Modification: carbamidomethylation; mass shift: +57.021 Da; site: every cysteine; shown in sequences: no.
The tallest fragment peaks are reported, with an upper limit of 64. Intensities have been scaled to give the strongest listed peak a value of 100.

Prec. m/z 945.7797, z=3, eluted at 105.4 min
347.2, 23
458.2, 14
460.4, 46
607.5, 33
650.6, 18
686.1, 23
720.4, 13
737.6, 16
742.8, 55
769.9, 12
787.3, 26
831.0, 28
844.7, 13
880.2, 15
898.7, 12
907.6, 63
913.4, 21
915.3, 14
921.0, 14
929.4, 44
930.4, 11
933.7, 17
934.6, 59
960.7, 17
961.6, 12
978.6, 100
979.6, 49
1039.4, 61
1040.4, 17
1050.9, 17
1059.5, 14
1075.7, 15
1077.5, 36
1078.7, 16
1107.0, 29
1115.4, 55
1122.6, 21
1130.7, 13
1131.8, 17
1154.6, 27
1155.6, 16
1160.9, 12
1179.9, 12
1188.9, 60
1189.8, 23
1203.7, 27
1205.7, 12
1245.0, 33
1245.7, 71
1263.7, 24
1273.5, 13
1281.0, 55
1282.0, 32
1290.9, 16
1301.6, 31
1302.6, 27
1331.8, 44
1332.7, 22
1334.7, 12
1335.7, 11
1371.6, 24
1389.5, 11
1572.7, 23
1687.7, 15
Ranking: {"APS[Phospho]YGAGELLDFSLADAVNQEFLATR": 0.85, "APSY[Phospho]GAGELLDFSLADAVNQEFLATR": 0.10}
Same sequence; the site is what is uncertain.
Modifications: phosphorylation on S3
Elemental formula: C123H188N31O44P
Bond coverage: 13 of 25
Neutral mass: 2834.317 Da
Residues whose order the peaks leave open: A1-L10, S13-L14, N19-Q20, T25-R26
Peak identities for the leading candidate: 978.6 [y8]; 1039.4 [b10]; 1188.9 [b22²⁺]; 1115.4 [b21²⁺]; 1281.0 [b24²⁺]; 979.6 [y8 isotope]; 460.4 [y4]; 929.4 [b18²⁺]; 1077.5 [y9]; 1245.0 [b23²⁺]; 607.5 [y5]; 1301.6 [b12]; 831.0 [b17-H3PO4²⁺]; 1203.7 [b12-H3PO4]; 1154.6 [b11]; 1302.6 [b12 isotope]; 787.3 [b15²⁺]; 1263.7 [y11]; 1572.7 [b15]; 686.1 [b13-H2O²⁺]; 347.2 [y3]; 913.4 [p-H3PO4³⁺]; 1040.4 [b10 isotope]; 1050.9 [b20²⁺]; 1155.6 [b11 isotope]; 880.2 [b17²⁺]; 1687.7 [b16]; 458.2 [b5-H3PO4]; 844.7 [b16²⁺]; 1273.5 [a12]; 1130.7 [y10-H2O]; 1334.7 [y12]; 1335.7 [y12 isotope]

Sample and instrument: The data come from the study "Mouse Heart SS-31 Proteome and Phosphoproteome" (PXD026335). Sample species: Mus musculus. Hearts ground in liquid nitrogen, lysed in 8 M urea, reduced, alkylated and trypsin-digested, then desalted on tC18. Phosphopeptides enriched by Fe-IMAC; nanoLC C18 90 min gradient on an Orbitrap Velos, top-20 CID data-dependent acquisition. The sample: material: heart; extract: phosphopeptide enrichment (Fe-IMAC); method: LTQ Orbitrap Velos, CID ion trap MS/MS. Digestion enzyme: trypsin. Fragmented using CID. Fragment tolerance: 0.5 m/z.